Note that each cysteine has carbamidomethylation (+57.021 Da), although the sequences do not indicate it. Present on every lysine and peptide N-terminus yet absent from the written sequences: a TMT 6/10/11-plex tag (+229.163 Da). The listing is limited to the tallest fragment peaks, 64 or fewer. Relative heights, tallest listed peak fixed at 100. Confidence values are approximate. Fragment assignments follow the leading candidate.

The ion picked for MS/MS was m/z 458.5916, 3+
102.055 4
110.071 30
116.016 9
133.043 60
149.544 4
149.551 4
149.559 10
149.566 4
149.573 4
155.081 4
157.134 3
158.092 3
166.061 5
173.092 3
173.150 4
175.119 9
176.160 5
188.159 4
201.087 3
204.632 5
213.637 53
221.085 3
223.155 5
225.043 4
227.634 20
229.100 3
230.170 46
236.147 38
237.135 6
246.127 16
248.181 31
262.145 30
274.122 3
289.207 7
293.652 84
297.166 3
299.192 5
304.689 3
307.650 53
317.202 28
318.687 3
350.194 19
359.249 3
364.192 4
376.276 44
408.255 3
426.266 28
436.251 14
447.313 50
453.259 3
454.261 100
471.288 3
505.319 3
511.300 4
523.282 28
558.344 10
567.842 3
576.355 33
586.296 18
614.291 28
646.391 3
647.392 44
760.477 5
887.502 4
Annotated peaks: immonium E = 102.055, immonium H = 110.071, immonium C(cam) = 133.043, AE-CO internal = 173.092, AE internal = 201.087, b2++ = 227.634, cleaved tag = 230.170, CI-CO internal = 246.127, CI internal = 274.122, a1+ = 289.207, b3++ = 307.650, b1+ = 317.202, y1-NH3+ = 359.249, b4++ = 364.192, y1+ = 376.276, a2+ = 426.266, b2-H2O+ = 436.251, y2+ = 447.313, b2+ = 454.261, y3-H2O+ = 558.344, y3+ = 576.355, a3+ = 586.296, b3+ = 614.291, y4+ = 647.392, y5+ = 760.477
Putative IDs:
1. SHCIAEAK 99%
PTMs: only the fixed ones; Precursor error: -0.7 ppm; Share of listed intensity explained: 61%; Cleavages seen: 7 of 7; Order not shown by the fragments: none

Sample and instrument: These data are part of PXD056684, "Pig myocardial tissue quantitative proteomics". The sample was obtained from Sus scrofa domesticus. Experimental condition: strain: Large White; material: myocardial tissue. The digesting enzyme was trypsin. The spectra come from Orbitrap Fusion, and fragmentation was by HCD.